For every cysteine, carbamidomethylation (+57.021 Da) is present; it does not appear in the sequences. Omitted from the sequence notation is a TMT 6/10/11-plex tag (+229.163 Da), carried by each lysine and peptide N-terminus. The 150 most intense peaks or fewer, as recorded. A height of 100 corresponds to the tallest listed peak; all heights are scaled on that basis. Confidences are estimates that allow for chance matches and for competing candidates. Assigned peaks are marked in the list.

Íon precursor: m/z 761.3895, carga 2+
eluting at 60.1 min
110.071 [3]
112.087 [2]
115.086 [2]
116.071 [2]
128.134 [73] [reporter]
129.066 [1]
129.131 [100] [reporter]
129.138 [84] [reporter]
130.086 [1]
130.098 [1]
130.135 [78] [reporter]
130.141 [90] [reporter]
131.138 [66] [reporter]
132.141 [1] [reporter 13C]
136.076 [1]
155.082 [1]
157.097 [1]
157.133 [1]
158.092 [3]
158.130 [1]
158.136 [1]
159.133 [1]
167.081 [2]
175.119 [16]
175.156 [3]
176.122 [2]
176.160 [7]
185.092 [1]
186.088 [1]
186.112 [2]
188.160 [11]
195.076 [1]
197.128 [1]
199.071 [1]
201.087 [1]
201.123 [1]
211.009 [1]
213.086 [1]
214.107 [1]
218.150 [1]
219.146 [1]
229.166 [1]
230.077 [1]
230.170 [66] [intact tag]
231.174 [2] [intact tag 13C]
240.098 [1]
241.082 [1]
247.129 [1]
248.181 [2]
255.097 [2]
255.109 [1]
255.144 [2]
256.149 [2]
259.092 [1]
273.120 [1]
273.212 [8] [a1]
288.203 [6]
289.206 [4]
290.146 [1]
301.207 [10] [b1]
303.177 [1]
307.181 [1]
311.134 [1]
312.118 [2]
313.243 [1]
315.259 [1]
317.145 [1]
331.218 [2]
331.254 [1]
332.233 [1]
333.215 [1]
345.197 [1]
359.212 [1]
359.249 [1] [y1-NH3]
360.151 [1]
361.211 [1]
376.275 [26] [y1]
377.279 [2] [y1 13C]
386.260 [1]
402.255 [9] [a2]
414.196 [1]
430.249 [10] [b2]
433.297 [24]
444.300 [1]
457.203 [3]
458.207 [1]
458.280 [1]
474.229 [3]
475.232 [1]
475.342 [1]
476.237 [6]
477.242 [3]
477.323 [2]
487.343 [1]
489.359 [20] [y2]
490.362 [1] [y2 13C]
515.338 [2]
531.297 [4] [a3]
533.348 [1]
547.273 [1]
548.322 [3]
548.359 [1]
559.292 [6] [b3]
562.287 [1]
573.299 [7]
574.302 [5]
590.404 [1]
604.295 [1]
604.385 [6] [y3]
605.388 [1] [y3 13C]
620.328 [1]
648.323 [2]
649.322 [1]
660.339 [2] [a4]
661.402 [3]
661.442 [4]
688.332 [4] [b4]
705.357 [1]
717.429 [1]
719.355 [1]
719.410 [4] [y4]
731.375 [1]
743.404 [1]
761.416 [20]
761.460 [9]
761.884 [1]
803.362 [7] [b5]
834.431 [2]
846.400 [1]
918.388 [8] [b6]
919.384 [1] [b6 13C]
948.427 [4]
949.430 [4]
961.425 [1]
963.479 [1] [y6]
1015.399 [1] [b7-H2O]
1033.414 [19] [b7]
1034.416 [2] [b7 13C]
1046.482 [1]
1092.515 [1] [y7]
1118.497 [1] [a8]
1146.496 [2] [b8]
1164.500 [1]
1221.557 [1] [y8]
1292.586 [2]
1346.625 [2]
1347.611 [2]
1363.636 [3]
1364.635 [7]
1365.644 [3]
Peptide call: AEEEDDDIK [50%]; AEEEDDDLK [50%]
The sequence fits with Ile and with Leu.
Neutral mass: 1520.764 Da
Probable second peptide in the scan: MDATANDVPSDR (2+, m/z 760.86): y1 (175.12); y2 (290.15); y4 (474.23); b2 (476.24); b3 (547.27); y5 (573.30); b4 (648.32); b5 (719.36); b7 (948.43)

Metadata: The sample was taken from Homo sapiens. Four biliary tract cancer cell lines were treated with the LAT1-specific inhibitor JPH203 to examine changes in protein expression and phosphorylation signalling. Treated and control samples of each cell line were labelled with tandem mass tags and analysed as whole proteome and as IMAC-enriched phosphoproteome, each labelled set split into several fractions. The sample: strain: KKU-213; material: biliary tract cancer cells; extract: whole proteome. Protein digestion was performed with trypsin. MS instrument: Q Exactive.